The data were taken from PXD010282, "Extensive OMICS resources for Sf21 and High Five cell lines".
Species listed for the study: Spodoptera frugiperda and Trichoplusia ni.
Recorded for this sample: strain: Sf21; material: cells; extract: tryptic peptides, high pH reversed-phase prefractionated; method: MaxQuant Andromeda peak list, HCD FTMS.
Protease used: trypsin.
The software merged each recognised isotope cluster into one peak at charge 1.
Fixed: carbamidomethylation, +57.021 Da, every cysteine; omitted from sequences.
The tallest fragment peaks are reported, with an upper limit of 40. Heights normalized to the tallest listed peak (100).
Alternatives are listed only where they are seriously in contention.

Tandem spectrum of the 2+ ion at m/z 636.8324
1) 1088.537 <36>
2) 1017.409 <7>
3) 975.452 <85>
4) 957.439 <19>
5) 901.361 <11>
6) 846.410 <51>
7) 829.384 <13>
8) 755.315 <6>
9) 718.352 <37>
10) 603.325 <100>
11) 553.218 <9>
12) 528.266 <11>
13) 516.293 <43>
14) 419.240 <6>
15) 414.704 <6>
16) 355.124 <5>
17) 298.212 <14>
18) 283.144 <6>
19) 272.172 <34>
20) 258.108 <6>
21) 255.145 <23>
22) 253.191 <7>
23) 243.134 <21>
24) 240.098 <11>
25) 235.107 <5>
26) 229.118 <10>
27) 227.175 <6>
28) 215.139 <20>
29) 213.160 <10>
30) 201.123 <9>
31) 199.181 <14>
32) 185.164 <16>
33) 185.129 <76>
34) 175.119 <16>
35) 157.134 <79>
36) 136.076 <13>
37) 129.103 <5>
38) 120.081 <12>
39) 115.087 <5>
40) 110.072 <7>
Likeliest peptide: ALIEQDSPFPR
Reliability: high
Elemental formula: C57H89N15O18 | Intensity explained: 84% | Cleavages seen: 9 of 10 | Order not shown by the fragments: A1-L2
Peaks accounted for:
120.081  imm(F)
157.134  a2
175.119  y1
185.129  b2
199.181  int LI-CO
215.139  int IE-CO
227.175  int LI
240.098  int EQ-H2O
243.134  int IE
255.145  y2-NH3
258.108  int EQ
272.172  y2
298.212  b3
414.704  y7-H2O 2+
419.240  y3
516.293  y4
603.325  y5
718.352  y6
829.384  y7-NH3
846.410  y7
957.439  y8-H2O
975.452  y8
1088.537  y9